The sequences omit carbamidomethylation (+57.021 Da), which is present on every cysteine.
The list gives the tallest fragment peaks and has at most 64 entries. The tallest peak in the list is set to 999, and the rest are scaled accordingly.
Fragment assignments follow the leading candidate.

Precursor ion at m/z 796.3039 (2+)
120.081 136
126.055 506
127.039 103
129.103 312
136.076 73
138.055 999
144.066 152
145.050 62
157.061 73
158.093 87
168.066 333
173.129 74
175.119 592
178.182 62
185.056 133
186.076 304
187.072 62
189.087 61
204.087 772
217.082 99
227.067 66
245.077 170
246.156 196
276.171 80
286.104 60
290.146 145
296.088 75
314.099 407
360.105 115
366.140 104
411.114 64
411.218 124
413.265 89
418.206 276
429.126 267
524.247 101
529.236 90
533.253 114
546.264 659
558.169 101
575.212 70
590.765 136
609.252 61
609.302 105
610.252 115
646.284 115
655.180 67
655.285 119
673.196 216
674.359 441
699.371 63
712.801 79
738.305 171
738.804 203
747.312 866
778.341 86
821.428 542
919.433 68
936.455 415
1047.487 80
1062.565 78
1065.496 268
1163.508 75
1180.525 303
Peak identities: 175.119 is y1 +R; 290.146 is y2 +D; 418.206 is y3 +Q; 546.264 is y4 +Q; 674.359 is y5 +K; 821.428 is y6 +F; 411.218 is y6^2; 936.455 is y7 +D; 1065.496 is y8 +E; 533.253 is y8^2; 1180.525 is y9 +D; 590.765 is y9^2; 655.285 is y10^2 +E; 712.801 is y11^2 +D; 158.093 is y1-NH3; 529.236 is y4-NH3; 919.433 is y7-NH3; 1047.487 is y8-H2O; 524.247 is y8-H2O^2; 1163.508 is y9-NH3; 646.284 is y10-H2O^2; 185.056 is b2-H3PO4; 314.099 is b3-H3PO4; 429.126 is b4-H3PO4; 558.169 is b5-H3PO4; 673.196 is b6-H3PO4; 747.312 is prec-H3PO4^2; 217.082 is int. DE-CO; 227.067 is int. DE-H2O; 245.077 is int. DE; 276.171 is int. FK; 360.105 is int. DED; 120.081 is imm F
Likeliest peptide: S[Phospho]DEDEDFKQQDR - 0.99
Molecular formula: C60H91N18O31P
Error: +6.1 ppm
Matched intensity: 57%
Backbone bonds with an ion: 11 of 11
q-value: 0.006
Precursor neutral mass: 1590.593 Da
Peptide ends: one end was not made by the enzyme
Stretches of unproven order: none

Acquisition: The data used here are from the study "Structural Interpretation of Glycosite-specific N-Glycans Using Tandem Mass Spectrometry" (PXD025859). Sample conditions: organism: Mus musculus; material: brain; treatment: sialidase. The digestion used trypsin. Recorded with HCD fragmentation (instrument: Orbitrap Fusion Lumos).